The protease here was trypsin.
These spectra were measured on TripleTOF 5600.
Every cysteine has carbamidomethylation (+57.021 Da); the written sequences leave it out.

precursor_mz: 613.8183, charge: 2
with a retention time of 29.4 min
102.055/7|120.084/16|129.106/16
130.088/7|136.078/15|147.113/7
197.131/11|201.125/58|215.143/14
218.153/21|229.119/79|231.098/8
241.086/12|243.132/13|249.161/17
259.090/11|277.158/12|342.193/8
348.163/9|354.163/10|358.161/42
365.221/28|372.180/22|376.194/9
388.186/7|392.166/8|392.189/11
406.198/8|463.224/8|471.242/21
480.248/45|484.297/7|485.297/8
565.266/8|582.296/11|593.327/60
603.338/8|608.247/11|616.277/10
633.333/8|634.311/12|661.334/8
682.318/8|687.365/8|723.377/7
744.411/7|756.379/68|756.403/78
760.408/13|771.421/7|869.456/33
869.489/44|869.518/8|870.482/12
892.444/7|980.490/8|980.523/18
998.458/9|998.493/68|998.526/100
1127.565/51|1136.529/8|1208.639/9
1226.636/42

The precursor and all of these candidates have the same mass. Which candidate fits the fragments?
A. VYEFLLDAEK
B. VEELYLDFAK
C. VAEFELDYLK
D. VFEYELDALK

Best fit: B
Matched ions (b and y): 3 for A, 13 for B, 2 for C and 4 for D.

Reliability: very high
Peak identities: y1 at 147.113; y2 at 218.153; y3 at 365.221; y4 at 480.248; y5 at 593.327; y6 at 756.403; y7 at 869.489; y8 at 998.526; y9 at 1127.565; b2 at 229.119; b3 at 358.161; b4 at 471.242; b5 at 634.311; y1-NH3 at 130.088; y4-NH3 at 463.224; y8-H2O at 980.523; a2 at 201.125; precursor at 1226.636; internal LY-CO at 249.161; internal LY at 277.158; internal EEL at 372.180; internal ELY-H2O at 388.186; internal ELY at 406.198; immonium E at 102.055; immonium F at 120.084; immonium Y at 136.078